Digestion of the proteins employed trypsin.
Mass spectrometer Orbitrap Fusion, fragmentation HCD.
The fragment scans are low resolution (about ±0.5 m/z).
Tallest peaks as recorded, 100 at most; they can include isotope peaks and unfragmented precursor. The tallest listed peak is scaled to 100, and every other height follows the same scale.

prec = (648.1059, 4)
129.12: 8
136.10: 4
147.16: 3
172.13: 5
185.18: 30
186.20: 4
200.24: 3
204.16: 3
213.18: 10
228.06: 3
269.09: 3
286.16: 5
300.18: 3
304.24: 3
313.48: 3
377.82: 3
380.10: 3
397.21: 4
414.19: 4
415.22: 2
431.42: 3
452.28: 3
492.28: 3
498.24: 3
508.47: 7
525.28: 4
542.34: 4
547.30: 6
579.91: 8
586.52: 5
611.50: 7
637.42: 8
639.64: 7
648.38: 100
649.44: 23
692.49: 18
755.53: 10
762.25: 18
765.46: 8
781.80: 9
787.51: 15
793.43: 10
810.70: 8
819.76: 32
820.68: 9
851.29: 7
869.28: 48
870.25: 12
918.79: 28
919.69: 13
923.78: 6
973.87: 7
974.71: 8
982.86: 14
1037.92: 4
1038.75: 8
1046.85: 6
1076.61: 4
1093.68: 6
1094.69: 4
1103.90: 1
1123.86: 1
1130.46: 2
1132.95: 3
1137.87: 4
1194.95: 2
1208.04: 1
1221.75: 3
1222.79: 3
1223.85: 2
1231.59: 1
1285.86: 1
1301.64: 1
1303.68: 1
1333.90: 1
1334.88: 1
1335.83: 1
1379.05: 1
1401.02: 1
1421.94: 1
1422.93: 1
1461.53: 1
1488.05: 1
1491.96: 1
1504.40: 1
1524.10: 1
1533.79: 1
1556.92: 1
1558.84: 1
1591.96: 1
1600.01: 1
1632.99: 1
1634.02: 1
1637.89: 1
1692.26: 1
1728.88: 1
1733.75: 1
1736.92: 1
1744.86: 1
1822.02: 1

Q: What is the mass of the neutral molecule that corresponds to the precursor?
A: Using (m/z − 1.00728) × 4, the mass is 2588.394 Da.

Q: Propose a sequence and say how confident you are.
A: VLNGNQQVVDTSLKQTVKANTFGK
Conf.: firm, 99%

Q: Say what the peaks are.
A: {"129.12": "y1-H2O", "147.16": "y1", "185.18": "a2", "204.16": "y2", "213.18": "b2", "377.82": "b7^2", "452.28": "y4", "498.24": "b5", "508.47": "y14^3", "547.30": "y10^2", "579.91": "y16^3", "611.50": "y11^2", "637.42": "y6", "692.49": "y19-H2O^3 or y19-NH3^3", "755.53": "y21^3", "762.25": "y14^2", "765.46": "y7", "787.51": "y22-H2O^3 or y22-NH3^3", "793.43": "y22^3", "810.70": "y15-H2O^2", "819.76": "y15^2", "869.28": "y16^2", "918.79": "y17^2", "982.86": "y18^2", "1046.85": "y19^2", "1076.61": "y10-NH3", "1093.68": "y10", "1094.69": "y10 M+1", "1103.90": "y20^2", "1221.75": "y11", "1334.88": "y12", "1335.83": "y12 M+1", "1637.89": "y15"}

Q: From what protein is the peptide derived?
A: FMR1-interacting protein NUFIP2 (NUFIP2, Q7Z417), residues 123 to 146.

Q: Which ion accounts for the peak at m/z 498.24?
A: That's b5 at m/z 498.24, in other words the first 5 residues (VLNGN), charge 1+.